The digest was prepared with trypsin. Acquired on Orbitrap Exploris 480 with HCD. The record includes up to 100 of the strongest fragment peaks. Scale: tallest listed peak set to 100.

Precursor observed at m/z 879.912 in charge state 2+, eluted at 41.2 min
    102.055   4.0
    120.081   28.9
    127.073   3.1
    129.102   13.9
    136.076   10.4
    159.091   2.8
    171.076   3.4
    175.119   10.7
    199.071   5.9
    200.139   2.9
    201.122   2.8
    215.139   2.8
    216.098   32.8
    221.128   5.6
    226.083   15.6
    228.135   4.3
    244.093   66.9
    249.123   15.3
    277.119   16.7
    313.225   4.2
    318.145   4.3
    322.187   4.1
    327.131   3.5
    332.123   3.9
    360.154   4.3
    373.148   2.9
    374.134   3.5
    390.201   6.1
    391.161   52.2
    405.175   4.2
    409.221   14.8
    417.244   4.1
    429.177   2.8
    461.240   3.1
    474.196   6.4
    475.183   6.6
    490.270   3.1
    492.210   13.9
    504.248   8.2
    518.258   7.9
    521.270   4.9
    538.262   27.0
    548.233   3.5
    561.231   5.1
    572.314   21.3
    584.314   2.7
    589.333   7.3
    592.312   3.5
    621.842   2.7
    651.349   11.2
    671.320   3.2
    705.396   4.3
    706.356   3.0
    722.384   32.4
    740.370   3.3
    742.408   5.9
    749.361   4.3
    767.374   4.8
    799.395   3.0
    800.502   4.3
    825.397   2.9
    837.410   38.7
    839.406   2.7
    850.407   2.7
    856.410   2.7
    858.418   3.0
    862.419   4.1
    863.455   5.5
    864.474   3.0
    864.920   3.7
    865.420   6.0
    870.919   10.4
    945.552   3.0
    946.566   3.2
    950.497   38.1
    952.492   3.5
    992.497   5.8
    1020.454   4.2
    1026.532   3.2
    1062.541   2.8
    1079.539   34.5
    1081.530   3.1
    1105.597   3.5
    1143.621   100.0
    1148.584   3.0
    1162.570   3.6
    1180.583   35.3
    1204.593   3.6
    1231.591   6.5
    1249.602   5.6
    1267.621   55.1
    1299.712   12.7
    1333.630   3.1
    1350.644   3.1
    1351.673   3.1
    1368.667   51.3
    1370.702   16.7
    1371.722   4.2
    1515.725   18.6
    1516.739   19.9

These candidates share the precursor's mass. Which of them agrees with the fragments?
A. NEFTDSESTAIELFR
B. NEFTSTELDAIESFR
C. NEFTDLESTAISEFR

B, which is NEFTSTELDAIESFR.

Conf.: high
Labelled peaks: y1 = 175.119, y2 = 322.187, y3 = 409.221, y4 = 538.262, y5 = 651.349, y6 = 722.384, y7 = 837.410, y8 = 950.497, y9 = 1079.539, y10 = 1180.583, y11 = 1267.621, y12 = 1368.667, y13 = 1515.725, b2 = 244.093, b3 = 391.161, b4 = 492.210, y10-H2O = 1162.570, y11-H2O = 1249.602, y12-H2O = 1350.644, y13-H2O++ = 749.361, b2-H2O = 226.083, b3-H2O = 373.148, b3-NH3 = 374.134, b4-H2O = 474.196, b4-NH3 = 475.183, b5-H2O = 561.231, a2 = 216.098, int FT-CO = 221.128, int FT = 249.123, int EF = 277.119, imm. E = 102.055, imm. F = 120.081, y13 13C = 1516.739